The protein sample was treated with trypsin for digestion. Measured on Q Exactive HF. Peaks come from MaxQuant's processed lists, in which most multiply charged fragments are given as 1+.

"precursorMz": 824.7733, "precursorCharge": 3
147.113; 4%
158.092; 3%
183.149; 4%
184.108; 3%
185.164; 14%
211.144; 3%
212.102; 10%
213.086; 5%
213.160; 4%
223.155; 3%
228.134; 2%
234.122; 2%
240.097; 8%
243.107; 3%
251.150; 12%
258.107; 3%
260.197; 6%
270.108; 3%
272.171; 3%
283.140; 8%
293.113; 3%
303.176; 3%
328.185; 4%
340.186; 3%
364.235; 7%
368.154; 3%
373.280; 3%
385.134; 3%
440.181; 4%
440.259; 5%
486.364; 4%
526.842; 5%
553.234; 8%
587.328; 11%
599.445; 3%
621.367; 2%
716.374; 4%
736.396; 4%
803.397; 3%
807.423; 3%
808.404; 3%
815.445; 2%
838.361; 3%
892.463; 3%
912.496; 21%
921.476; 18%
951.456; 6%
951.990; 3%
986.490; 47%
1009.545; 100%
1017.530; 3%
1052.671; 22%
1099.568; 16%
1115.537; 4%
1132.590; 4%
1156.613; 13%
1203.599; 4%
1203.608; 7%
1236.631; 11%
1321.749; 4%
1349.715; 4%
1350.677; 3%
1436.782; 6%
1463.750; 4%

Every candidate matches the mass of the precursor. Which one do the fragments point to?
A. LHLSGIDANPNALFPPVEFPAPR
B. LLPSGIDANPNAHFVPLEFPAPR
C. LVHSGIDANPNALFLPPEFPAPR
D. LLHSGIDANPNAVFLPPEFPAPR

The peptide is LHLSGIDANPNALFPPVEFPAPR (A).

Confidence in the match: 99%
Fragment ions:
y9 1009.55
y8 912.50
b9 921.48
y10 1156.61
b2 251.15
y5 587.33
int. NP 212.10
int. ANP 283.14
b3 364.24
b12 1203.61
y13-H2O 1436.78
y4 440.26
y6 716.37
b11 1132.59
b14 1463.75
b11-NH3 1115.54
b7 736.40
b8 807.42
y2 272.17
y1-NH3 158.09
a2 223.16
int. NP-CO 184.11
y7 815.45
b6 621.37